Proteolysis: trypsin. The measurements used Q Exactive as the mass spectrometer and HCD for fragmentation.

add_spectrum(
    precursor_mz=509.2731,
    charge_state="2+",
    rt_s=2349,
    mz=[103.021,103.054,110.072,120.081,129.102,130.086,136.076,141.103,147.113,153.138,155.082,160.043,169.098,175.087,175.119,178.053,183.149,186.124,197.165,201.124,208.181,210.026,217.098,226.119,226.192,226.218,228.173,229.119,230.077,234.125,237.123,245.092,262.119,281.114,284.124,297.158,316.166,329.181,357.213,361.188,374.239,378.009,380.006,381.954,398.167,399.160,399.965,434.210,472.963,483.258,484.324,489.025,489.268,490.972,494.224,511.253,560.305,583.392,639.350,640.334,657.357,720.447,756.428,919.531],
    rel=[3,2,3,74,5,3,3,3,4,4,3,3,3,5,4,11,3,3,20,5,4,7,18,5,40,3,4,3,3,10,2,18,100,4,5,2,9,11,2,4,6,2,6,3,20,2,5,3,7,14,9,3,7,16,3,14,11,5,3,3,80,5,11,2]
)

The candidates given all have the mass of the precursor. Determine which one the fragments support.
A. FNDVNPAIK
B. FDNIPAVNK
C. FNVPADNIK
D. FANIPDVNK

Answer: C

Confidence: 99%
Assigned peaks: 262.119 b(2), 657.357 y(6), 120.081 imm. F, 398.167 internal PADN, 245.092 b(2)-NH3, 511.253 internal PADNI, 756.428 y(7), 329.181 y(6) 2+, 560.305 y(5), 234.125 a(2), 489.268 y(4), 374.239 y(3), 284.124 internal PAD, 129.102 y(1)-H2O, 147.113 y(1), 361.188 b(3), 640.334 y(6)-NH3, 639.350 y(6)-H2O, 169.098 internal PA, 230.077 internal DN, 141.103 internal PA-CO, 130.086 y(1)-NH3, 357.213 y(3)-NH3